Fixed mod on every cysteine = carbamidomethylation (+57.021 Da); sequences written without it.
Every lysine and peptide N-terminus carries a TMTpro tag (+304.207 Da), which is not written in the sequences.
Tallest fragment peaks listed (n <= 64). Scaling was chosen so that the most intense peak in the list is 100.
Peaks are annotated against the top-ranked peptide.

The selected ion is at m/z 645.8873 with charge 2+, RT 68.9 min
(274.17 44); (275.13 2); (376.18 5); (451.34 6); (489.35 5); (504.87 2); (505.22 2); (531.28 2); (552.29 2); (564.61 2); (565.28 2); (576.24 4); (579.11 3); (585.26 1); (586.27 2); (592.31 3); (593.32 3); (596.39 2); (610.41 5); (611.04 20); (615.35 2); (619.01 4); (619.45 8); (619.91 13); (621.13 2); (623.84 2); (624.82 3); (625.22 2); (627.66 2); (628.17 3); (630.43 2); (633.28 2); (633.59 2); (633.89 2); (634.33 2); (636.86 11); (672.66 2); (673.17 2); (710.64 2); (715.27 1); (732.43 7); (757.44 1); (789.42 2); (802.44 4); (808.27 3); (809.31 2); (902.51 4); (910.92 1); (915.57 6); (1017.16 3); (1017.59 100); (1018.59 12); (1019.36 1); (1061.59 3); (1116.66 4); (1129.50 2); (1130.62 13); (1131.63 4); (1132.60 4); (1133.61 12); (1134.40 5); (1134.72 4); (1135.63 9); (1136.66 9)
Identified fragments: 274.17: y2, 802.44: y8, 915.57: y9, 376.18: b1, 489.35: b2, 576.24: b3, 732.43: b5, 789.42: b6, 902.51: b7, 1017.59: b8, 1116.66: b9, 615.35: b4-H2O, 636.86: parent-H2O++, 1018.59: b8 isotope
Ranked matches: {"ALSGVGLDVR": "99%"}
Theoretical neutral mass: 1289.7628 Da
Mass error: -2.1 ppm
Protein match: Putative ABC transporter ATP-binding protein (KY5_3245c, A0A291Q9V4)
Position in protein: 26-35
Species: Streptomyces formicae
Order not shown by the fragments: G4-V5

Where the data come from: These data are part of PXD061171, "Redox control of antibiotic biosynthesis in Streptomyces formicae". Origin (species): Streptomyces formicae. Enzyme used for proteolysis: trypsin. Note that the data were acquired on Orbitrap Eclipse with CID fragmentation. MS2 resolution: low (0.5 m/z tolerance).